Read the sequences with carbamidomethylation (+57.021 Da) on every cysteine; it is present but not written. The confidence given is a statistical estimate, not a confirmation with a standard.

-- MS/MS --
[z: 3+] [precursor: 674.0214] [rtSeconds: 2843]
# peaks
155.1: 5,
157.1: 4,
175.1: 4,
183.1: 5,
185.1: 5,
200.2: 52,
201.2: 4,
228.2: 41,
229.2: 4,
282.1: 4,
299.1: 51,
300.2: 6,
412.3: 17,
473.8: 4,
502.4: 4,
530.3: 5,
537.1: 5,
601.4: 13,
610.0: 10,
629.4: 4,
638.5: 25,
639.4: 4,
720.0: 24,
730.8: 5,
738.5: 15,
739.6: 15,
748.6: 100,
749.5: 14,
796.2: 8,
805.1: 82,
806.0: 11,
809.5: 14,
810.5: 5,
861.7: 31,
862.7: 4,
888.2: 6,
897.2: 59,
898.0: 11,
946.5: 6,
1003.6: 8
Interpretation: NIAILGYGSQGHAHAQNLR
ID confidence: confident, 99%
Modified residues: none
Mass error: +1.2 ppm
Intensity explained: 84%
Bonds covered: 14 of 18
Interpreted peaks: y1-H2O = 157.1, y1 = 175.1, a2 = 200.2, b2 = 228.2, b3-NH3 = 282.1, b3 = 299.1, b4 = 412.3, y8++ = 473.8, y9++ = 502.4, y4 = 530.3, y5 = 601.4, y11++ = 610.0, y12-H2O++ = 629.4, y12++ = 638.5, y13++ = 720.0, y6 = 738.5, y14++ = 748.6, y15++ = 805.1, y7 = 809.5, y7 isotope = 810.5, y16++ = 861.7, y17++ = 897.2, y8 = 946.5, y9 = 1003.6

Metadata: The study's record names Rhizobium sp. Leaf68 and Sphingomonas sp. Leaf257. The digest was prepared with trypsin. Instrument used: Orbitrap Fusion. Fragmentation used: HCD. The fragment scans are low resolution (about ±0.5 m/z).